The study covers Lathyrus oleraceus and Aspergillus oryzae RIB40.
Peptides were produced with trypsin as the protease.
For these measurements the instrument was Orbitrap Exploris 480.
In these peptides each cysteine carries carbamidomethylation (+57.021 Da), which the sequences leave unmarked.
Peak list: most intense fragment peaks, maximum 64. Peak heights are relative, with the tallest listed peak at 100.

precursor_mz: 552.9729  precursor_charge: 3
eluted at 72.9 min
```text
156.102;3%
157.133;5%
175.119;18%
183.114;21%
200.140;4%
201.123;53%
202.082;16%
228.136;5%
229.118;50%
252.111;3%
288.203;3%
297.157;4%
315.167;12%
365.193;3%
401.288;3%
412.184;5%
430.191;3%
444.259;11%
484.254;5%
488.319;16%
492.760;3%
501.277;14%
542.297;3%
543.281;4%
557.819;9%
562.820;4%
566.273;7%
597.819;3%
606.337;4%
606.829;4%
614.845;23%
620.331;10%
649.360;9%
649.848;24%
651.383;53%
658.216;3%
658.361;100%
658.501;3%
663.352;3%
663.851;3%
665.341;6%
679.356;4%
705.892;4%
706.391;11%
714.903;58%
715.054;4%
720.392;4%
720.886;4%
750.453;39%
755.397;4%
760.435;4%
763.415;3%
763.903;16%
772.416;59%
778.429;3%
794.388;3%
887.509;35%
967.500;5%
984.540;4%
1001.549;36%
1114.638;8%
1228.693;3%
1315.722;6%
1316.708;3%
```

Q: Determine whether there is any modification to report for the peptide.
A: No modifications to list.

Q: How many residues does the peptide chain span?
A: A total of 14 residues.

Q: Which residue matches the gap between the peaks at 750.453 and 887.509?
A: Observed difference: 137.056. Matching residue: histidine (H). Residue mass: 137.059.

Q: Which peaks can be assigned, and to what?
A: y1 = 175.119, y2 = 288.203, y3 = 401.288, y4 = 488.319, y5 = 651.383, y6 = 750.453, y7 = 887.509, y7^2+ = 444.259, y8 = 1001.549, y8^2+ = 501.277, y9 = 1114.638, y9^2+ = 557.819, y10^2+ = 614.845, y11 = 1315.722, y11^2+ = 658.361, y12^2+ = 714.903, y13^2+ = 772.416, b2 = 229.118, b5 = 543.281, y10-NH3^2+ = 606.337, y11-H2O^2+ = 649.360, y11-NH3^2+ = 649.848, y12-H2O^2+ = 705.892, y12-NH3^2+ = 706.391, y13-H2O^2+ = 763.415, y13-NH3^2+ = 763.903, a2 = 201.123, NL-CO internal = 200.140, SN internal = 202.082, NL internal = 228.136, NH internal = 252.111, ISN-H2O internal = 297.157, ISN internal = 315.167, LNH internal = 365.193, DISN internal = 430.191

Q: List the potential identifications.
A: LDISNLNHVYSLLR
Match probability: 99%

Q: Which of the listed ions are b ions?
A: b2 and b5.